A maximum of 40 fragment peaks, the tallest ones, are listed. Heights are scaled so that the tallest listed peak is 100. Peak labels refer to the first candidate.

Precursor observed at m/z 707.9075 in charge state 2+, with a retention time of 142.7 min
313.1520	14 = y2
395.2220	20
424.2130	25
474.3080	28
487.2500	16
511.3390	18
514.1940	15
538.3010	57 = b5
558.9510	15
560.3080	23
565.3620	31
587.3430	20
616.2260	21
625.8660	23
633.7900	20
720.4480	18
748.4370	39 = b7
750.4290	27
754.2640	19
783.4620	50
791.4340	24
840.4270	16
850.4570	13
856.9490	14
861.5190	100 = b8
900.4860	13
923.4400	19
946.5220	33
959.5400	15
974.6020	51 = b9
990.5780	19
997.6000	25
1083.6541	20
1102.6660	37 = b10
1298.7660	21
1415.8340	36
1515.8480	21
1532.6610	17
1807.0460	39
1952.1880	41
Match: ISSHIPLIIQFF
Probability correct: 90%
PTMs: none
Theoretical neutral mass: 1413.8020 Da
Mass error: -1.1 ppm
Measured neutral mass: 1413.800 Da
Specificity: one end was not made by the enzyme
Stretches of unproven order: I1-I5, P6-L7

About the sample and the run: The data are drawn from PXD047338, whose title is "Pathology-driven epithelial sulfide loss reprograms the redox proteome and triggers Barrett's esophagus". The sample under study is from Homo sapiens. Sample details: material: esophageal biopsy. The protease used was trypsin. Run on timsTOF Pro 2.